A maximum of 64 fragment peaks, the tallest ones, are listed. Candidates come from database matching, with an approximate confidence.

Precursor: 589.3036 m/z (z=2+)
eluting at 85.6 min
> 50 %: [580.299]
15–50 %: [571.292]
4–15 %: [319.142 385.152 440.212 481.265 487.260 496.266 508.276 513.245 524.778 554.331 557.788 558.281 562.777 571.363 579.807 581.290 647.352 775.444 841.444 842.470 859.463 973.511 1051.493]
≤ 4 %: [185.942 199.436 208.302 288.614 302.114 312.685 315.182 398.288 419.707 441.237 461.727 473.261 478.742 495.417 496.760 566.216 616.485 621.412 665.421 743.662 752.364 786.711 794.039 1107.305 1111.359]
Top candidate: ESWKTKVNW (almost certain, 99%)
Modified residues: none | Calculated mass: 1176.5928 Da | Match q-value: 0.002 | Protein match: Phosphatidylinositol 4,5-bisphosphate 3-kinase catalytic subunit delta isoform (PIK3CD, O00329) | Location: 1025-1033 | Taxon: Homo sapiens | Measured neutral mass: 1176.593 Da
Identified fragments:
302.114	y2-NH3
315.182	internal-WK
319.142	y2
385.152	b3-H2O
478.742	b8-NH3²⁺
481.265	y7²⁺
487.260	b8²⁺
513.245	b4-H2O
524.778	y8²⁺
580.299	parent-H2O²⁺
647.352	y5
775.444	y6
841.444	b7-H2O
859.463	b7
973.511	b8

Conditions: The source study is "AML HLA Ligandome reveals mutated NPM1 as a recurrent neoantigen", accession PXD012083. Origin (species): Homo sapiens. Conditions of this sample: material: peripheral blood mononuclear cells; clinical group: acute myeloid leukemia; extract: HLA-bound peptides (immunoprecipitation). No enzymatic digestion preceded the measurement of these peptides. Fragmentation | CID.